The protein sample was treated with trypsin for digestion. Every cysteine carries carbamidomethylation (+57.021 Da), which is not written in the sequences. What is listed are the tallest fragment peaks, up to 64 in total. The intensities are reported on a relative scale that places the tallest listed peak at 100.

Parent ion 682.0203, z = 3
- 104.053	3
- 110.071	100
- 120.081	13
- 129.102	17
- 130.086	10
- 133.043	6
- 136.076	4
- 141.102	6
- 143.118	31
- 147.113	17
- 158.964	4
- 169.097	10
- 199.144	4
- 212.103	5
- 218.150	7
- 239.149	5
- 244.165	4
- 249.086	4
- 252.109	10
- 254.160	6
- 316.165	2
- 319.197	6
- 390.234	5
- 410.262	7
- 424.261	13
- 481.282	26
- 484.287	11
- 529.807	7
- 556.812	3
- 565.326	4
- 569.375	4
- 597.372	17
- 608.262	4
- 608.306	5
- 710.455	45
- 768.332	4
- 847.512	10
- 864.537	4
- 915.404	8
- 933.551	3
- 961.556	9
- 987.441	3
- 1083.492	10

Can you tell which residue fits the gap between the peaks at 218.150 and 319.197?
The match is threonine (T): gap 101.047, residue mass 101.048.

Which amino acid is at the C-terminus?
K = lysine.

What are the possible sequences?
VRVELLHNPAFCSMATAK
How sure: 99%

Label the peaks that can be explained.
- 104.05: M immonium
- 110.07: H immonium
- 120.08: b2-NH3++
- 129.10: y1-H2O
- 130.09: y1-NH3
- 133.04: C(cam) immonium
- 141.10: int. PA-CO
- 147.11: y1
- 169.10: int. PA
- 212.10: int. NP
- 218.15: y2
- 239.15: b2-NH3
- 252.11: int. HN
- 316.17: int. PAF
- 319.20: y3
- 390.23: y4
- 424.26: b7++
- 481.28: b8++
- 484.29: b4
- 529.81: b9++
- 556.81: b10-NH3++
- 565.33: b10++
- 569.38: a5
- 597.37: b5
- 608.31: y6
- 710.46: b6
- 768.33: y7
- 847.51: b7
- 915.40: y8
- 961.56: b8
- 1083.49: y10

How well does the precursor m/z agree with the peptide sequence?
Taking 682.0204 as the calculated m/z, the error equals -0.2 ppm.

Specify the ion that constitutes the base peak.
m/z 110.071 = H immonium; the immonium ion of histidine.